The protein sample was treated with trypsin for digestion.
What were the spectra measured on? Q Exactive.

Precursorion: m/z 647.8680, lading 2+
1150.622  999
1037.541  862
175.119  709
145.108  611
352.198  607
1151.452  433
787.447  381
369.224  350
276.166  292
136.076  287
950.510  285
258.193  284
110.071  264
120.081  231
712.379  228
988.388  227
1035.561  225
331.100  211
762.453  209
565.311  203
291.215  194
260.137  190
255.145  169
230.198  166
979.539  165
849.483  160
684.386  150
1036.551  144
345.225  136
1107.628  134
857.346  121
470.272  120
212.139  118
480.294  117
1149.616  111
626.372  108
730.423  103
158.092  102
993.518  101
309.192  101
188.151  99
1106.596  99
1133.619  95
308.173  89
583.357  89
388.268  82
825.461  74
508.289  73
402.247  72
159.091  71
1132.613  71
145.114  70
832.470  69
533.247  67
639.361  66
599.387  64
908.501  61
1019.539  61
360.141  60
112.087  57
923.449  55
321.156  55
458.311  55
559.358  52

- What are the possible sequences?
  (itraq4)-LSYGFLTPPR (firm)

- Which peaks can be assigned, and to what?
  112.087 = immonium R-NH3; 120.081 = immonium F; 136.076 = immonium Y; 145.108 = tag ion; 158.092 = y1-NH3; 175.119 = y1; 230.198 = a1; 255.145 = y2-NH3; 258.193 = b1; 345.225 = b2; 352.198 = y3-NH3; 369.224 = y3; 470.272 = y4; 480.294 = a3; 508.289 = b3; 565.311 = b4; 583.357 = y5; 684.386 = a5; 712.379 = b5; 730.423 = y6; 787.447 = y7; 825.461 = b6; 908.501 = b7-H2O; 950.510 = y8; 1019.539 = y9-H2O; 1037.541 = y9

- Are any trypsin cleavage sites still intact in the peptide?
  The peptide contains none.

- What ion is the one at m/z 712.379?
  m/z 712.379: b5, the first 5 residues (LSYGF), charge 1+.